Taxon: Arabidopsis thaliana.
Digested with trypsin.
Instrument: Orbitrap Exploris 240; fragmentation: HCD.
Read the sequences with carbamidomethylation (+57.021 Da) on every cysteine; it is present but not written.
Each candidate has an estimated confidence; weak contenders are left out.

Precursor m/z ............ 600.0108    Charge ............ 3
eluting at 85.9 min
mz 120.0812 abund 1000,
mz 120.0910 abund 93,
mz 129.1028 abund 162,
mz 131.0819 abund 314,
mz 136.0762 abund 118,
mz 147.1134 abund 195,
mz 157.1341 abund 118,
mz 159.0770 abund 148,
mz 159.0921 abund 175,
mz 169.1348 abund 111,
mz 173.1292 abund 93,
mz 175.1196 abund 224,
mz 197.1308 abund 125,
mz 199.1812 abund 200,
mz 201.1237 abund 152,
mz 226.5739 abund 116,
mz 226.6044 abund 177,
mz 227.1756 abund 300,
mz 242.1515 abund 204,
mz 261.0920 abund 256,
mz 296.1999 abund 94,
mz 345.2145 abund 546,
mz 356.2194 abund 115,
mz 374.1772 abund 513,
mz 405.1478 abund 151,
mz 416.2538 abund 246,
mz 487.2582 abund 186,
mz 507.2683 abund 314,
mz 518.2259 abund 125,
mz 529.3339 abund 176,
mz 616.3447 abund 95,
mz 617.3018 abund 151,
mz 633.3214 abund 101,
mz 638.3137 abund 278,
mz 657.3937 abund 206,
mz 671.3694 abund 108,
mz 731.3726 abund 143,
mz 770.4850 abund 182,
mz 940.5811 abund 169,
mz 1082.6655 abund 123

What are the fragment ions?
147.1134 y1 +K
345.2145 y3 +PT
416.2538 y4 +A
529.3339 y5 +L
657.3937 y6 +Q
770.4850 y7 +L
940.5811 y9 +GL
1082.6655 y11 +AA
159.0770 b2 +SA
405.1478 b4 +MD
518.2259 b5 +I
617.3018 b6 +V
129.1028 y1-H2O
131.0819 a2
242.1515 internal-VAA

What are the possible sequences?
SAMDIVVAAGLLQLAPTK (prob. 99%)

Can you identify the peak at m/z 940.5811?
The identity of the m/z 940.5811 peak is y9: the last 9 residues (GLLQLAPTK), charge 1+.

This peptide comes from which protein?
Peroxisomal membrane protein 11D (PEX11D, O80845), residues 188 to 205; the same sequence is also encoded elsewhere (other genes: 3).

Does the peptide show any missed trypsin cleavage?
None present.

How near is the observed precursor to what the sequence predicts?
Computed m/z 600.0096, giving +2.0 ppm error.